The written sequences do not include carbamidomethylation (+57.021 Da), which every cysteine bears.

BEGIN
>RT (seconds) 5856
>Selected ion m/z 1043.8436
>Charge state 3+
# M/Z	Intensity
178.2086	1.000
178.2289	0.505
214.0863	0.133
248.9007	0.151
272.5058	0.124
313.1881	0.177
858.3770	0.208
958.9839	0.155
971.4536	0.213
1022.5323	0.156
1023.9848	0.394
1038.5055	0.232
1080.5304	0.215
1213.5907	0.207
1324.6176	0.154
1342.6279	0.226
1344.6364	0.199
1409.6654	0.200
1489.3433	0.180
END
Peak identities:
858.3770  y6
971.4536  y7
1213.5907  y9
1342.6279  y10
313.1881  b3
958.9839  b17++
1324.6176  y10-H2O
Top candidate: LAQMCGLHIVVHADELEELINYYQDR
Posterior probability: 60%

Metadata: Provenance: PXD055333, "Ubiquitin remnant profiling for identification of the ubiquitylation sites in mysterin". The analysed material came from Homo sapiens. Experimental condition: strain: HEK293T; material: cells; genotype: mysterin RING finger and RZ finger mutant (H4014N/H4509A) overexpression; extract: K-ε-GG ubiquitin remnant peptide enrichment. Proteins were digested with trypsin. Mass spectrometer: Orbitrap Fusion Lumos. Fragmentation method: HCD.